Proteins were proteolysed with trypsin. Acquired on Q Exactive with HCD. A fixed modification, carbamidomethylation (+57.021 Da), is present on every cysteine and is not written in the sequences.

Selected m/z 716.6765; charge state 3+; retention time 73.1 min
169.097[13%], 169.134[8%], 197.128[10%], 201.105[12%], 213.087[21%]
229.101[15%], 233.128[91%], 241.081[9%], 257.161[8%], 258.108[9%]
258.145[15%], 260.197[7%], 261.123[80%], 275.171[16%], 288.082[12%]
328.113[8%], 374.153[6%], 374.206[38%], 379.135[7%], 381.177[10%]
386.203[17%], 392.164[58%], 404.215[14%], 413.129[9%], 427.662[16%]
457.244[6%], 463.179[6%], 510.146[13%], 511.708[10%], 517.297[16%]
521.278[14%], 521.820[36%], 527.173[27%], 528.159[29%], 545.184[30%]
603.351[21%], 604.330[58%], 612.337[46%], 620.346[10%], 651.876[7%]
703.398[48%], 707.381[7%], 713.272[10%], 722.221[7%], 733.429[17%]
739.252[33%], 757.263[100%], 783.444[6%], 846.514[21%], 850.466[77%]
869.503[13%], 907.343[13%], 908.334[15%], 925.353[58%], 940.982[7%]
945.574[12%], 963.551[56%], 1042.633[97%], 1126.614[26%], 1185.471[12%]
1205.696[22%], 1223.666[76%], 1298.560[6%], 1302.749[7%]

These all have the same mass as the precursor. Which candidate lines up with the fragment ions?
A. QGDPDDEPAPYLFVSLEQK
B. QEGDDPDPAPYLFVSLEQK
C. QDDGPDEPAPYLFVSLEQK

Answer: B (QEGDDPDPAPYLFVSLEQK).

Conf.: high, 99%
Annotated peaks:
y2+ +QK: 275.171
y3+ +E: 404.215
y4+ +L: 517.297
y5+ +S: 604.330
y6+ +V: 703.398
y7+ +F: 850.466
y8+ +L: 963.551
y9+ +Y: 1126.614
y10+ +P: 1223.666
y10++: 612.337
b2+ +QE: 258.108
b5+ +GDD: 545.184
b7+ +PD: 757.263
b9+ +PA: 925.353
b11+ +PY: 1185.471
b12+ +L: 1298.560
y2-H2O+: 257.161
y2-NH3+: 258.145
y3-H2O+: 386.203
b2-NH3+: 241.081
b4-NH3+: 413.129
b5-H2O+: 527.173
b5-NH3+: 528.159
b7-H2O+: 739.252
b9-H2O+: 907.343
b9-NH3+: 908.334
int(PA): 169.097
int(DP): 213.087
int(PY-CO): 233.128
int(PY): 261.123
int(GDD): 288.082
int(DDP): 328.113
int(PYL): 374.206
int(PDPA): 381.177
int(PYLF): 521.278
int(PYLFV): 620.346
int(PYLFVS): 707.381